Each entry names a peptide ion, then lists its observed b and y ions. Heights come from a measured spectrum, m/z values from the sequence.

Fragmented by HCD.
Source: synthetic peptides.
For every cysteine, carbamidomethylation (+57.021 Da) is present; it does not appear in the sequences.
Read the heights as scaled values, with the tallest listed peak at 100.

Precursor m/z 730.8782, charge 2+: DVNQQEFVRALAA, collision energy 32
161.092 46 = y2
215.103 79 = b2
274.176 4 = y3
329.146 44 = b3
345.213 2 = y4
457.204 29 = b4
501.314 100 = y5
558.775 39 = b9^2
585.263 15 = b5
594.294 13 = b10^2
600.383 40 = y6
714.305 11 = b6
747.451 64 = y7
861.374 4 = b7
876.494 90 = y8
960.442 3 = b8
1004.552 78 = y9
1116.543 14 = b9
1132.611 23 = y10
1187.580 24 = b10
1246.654 17 = y11
1300.664 9 = b11

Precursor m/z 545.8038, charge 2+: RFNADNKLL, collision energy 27
132.102 7 = y1
245.186 18 = y2
304.177 2 = b2
373.281 3 = y3
418.220 7 = b3
423.714 10 = b7^2
480.257 100 = b8^2
487.324 7 = y4
489.257 20 = b4
604.284 39 = b5
718.327 29 = b6
846.422 49 = b7

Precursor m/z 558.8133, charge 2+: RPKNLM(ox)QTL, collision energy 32
132.102 45 = y1
233.150 84 = y2
254.161 40 = b2
305.195 5 = b5^2
361.208 18 = y3
378.713 21 = b6^2
382.256 21 = b3
442.742 45 = b7^2
493.266 55 = b8^2
496.299 39 = b4
508.244 8 = y4
609.383 53 = b5
756.419 100 = b6
863.466 8 = y7
884.477 48 = b7
960.518 10 = y8
985.525 6 = b8

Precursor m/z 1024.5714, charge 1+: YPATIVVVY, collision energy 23
332.160 2 = b3
433.208 7 = b4
479.286 1 = y4
546.292 29 = b5
592.370 1 = y5
645.361 71 = b6
693.418 1 = y6
744.429 100 = b7
843.497 83 = b8
861.508 2 = y8

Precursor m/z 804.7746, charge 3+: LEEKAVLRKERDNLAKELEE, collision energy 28
148.060 46 = y1
243.134 77 = b2
277.103 15 = y2
372.177 15 = b3
390.187 15 = y3
647.325 15 = y5
734.418 31 = b12^2
815.431 8 = y13^2
883.500 46 = b15^2
921.508 15 = y15^2
947.547 77 = b16^2
957.026 31 = y16^2
1012.068 100 = b17^2
1021.074 23 = y17^2
1068.610 46 = b18^2
1085.595 38 = y18^2
1133.132 23 = b19^2
1150.116 15 = y19^2

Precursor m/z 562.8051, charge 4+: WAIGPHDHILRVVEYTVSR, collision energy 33
175.119 12 = y1
258.124 25 = b2
262.151 9 = y2
361.219 15 = y3
462.267 17 = y4
491.284 5 = y12^3
529.626 3 = y13^3
554.809 7 = y9^2
575.313 32 = y14^3
607.664 40 = y15^3
611.351 29 = y10^2
625.330 20 = y5
626.671 100 = y16^3
630.000 2 = b16^3
664.366 62 = y17^3
667.893 23 = y11^2
688.045 68 = y18^3
736.423 63 = y12^2
754.373 13 = y6
793.936 46 = y13^2
853.441 9 = y7
862.466 28 = y14^2
910.992 10 = y15^2
939.503 31 = y16^2
944.497 3 = b16^2
952.510 6 = y8

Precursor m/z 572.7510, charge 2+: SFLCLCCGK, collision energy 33
147.113 4 = y1
204.134 6 = y2
235.108 63 = b2
348.192 9 = b3
364.165 28 = y3
399.159 8 = y6^2
455.701 9 = y7^2
508.222 1 = b4
524.196 44 = y4
637.280 55 = y5
797.310 100 = y6
910.394 72 = y7